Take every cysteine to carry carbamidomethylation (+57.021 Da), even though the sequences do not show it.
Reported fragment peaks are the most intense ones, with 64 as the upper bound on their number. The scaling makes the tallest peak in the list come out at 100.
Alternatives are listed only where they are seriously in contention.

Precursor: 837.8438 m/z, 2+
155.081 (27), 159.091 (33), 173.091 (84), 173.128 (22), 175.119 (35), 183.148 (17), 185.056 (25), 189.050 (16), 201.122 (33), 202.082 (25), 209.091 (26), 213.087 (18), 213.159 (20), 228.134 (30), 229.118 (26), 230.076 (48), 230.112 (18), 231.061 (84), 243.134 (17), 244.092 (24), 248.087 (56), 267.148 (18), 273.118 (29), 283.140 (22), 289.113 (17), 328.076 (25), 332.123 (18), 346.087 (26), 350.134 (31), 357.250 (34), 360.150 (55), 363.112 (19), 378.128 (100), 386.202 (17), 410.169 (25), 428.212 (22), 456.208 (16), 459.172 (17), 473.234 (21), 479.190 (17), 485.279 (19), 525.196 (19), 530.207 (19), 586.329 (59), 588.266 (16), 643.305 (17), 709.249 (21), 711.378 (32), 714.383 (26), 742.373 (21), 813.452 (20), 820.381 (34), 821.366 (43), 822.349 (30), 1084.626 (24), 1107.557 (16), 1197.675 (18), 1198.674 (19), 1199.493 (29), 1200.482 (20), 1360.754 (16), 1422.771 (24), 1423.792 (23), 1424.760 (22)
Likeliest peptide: DDFFDSLSSNALDND
Estimated probability: 85%
Also possible: nothing close
Formula: C70H99N17O31 | Calculated monoisotopic mass: 1673.6693 Da | Matched intensity: 32% | Backbone bonds with an ion: 5 of 14 | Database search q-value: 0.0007 | Observed mass: 1673.673 Da | Peptide ends: one end was not made by the enzyme | Residues whose order the peaks leave open: D5-L12, N14-D15
Labelled peaks: y2-H2O = 230.076, b2 = 231.061, y2 = 248.087, internal SNA = 273.118, internal SSN = 289.113, y3-NH3 = 346.087, a3 = 350.134, internal SSNA = 360.150, y3 = 363.112, b3 = 378.128, internal SNAL = 386.202, internal DFF = 410.169, y4-NH3 = 459.172, b4 = 525.196, y5-NH3 = 530.207, b6-H2O = 709.249

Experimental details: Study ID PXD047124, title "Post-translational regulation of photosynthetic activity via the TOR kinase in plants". Material from Nicotiana benthamiana was analysed. Recorded for this sample: material: leaf; treatment: AZD-8055 (TOR inhibitor); dose: 10 µM. For digestion, trypsin was used. Fragmentation: HCD; instrument: Q Exactive.